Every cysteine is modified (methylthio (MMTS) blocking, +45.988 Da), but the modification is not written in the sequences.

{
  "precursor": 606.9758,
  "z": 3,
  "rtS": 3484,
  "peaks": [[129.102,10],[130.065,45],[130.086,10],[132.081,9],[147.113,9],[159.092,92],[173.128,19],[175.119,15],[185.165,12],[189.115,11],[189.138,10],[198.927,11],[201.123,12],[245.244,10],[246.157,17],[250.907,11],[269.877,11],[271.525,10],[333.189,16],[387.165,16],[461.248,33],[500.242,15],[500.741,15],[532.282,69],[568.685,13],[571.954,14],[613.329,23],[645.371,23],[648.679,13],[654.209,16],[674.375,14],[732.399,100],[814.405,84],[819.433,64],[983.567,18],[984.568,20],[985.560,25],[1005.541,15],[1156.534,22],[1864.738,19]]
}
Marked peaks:
ion	m/z
y1 +R	175.119
y2 +A	246.157
y3 +S	333.189
y4 +Q	461.248
y5 +A	532.282
y6 +L	645.371
y7 +S	732.399
y8 +S	819.433
b3 +RDD	387.165
b4 +L	500.242
b5 +L	613.329
b7 +SN	814.405
b8^2+ +W	500.741
b10-H2O	1156.534
internal LS-CO	173.128
internal LS	201.123
imm. W	159.092
Plausible peptides: {"RDDLLSNWSSLAQSAR": "99%"}
PTMs: none; Theoretical neutral mass: 1817.9020 Da; Error: +1.9 ppm; Cleavages seen: 12 of 15; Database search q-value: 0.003; Observed mass: 1817.906 Da

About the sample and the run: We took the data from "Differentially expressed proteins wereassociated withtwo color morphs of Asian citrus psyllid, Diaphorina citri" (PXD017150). The sample was taken from Diaphorina citri. Protein cleavage by trypsin. The measurements were made on Q Exactive.